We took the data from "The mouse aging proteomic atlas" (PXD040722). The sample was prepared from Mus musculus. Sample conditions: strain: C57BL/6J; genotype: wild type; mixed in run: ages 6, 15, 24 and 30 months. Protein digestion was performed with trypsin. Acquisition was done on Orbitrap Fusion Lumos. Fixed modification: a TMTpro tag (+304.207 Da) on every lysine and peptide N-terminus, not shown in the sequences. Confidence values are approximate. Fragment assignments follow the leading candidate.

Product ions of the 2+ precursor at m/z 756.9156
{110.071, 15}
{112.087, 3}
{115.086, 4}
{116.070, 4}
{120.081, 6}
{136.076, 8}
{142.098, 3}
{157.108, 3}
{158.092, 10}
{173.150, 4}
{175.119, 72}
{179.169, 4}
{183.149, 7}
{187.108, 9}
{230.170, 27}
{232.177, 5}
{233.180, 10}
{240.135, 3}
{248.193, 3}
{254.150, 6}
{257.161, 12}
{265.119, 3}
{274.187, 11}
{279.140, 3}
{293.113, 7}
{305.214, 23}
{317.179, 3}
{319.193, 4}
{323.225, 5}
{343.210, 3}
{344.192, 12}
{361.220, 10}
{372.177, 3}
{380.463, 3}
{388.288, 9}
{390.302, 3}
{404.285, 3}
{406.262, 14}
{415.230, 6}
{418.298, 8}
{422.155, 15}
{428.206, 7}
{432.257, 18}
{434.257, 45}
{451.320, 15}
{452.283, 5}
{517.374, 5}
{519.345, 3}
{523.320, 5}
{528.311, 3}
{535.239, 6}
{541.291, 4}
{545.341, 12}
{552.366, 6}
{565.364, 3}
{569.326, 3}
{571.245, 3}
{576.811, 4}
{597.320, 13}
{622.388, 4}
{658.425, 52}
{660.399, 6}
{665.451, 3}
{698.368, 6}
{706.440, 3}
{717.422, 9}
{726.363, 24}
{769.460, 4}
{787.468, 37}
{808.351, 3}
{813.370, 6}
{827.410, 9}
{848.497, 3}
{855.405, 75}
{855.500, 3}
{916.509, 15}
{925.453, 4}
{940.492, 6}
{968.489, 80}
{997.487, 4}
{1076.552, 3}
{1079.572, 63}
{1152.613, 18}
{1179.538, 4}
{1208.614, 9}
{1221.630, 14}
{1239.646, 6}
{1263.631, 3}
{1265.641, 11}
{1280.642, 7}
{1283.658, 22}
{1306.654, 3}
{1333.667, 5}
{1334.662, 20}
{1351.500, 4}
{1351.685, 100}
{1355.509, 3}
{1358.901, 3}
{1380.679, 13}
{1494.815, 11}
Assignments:
m/z 112.087: imm R-NH3
m/z 136.076: imm Y
m/z 157.108: y1-H2O
m/z 158.092: y1-NH3
m/z 175.119: y1
m/z 187.108: internal SV
m/z 257.161: y2-NH3
m/z 265.119: internal YE-CO
m/z 274.187: y2
m/z 293.113: internal YE
m/z 305.214: intact tag
m/z 343.210: y3-H2O
m/z 344.192: y3-NH3
m/z 361.220: y3
m/z 372.177: internal EEL
m/z 406.262: a1
m/z 415.230: y4-NH3
m/z 422.155: internal YEE
m/z 432.257: y4
m/z 434.257: b1
m/z 528.311: y5-NH3
m/z 535.239: internal YEEL
m/z 545.341: y5
m/z 569.326: a2
m/z 597.320: b2
m/z 658.425: y6
m/z 698.368: a3
m/z 726.363: b3
m/z 769.460: y7-H2O
m/z 787.468: y7
m/z 827.410: a4
m/z 855.405: b4
m/z 916.509: y8
m/z 940.492: a5
m/z 968.489: b5
m/z 1079.572: y9
m/z 1152.613: b7
m/z 1221.630: b8-H2O
m/z 1239.646: b8
Leading candidate: EYEELLASVR
Reliability: 0.99
Modifications: only the fixed ones | Mass error: +0.7 ppm | Share of listed intensity explained: 61% | Backbone bonds with an ion: 9 of 9 | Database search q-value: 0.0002 | Source protein: Protein POF1B (Pof1b, Q8K4L4) | Residues: 370-379 | Species: Mus musculus | Stretches of unproven order: none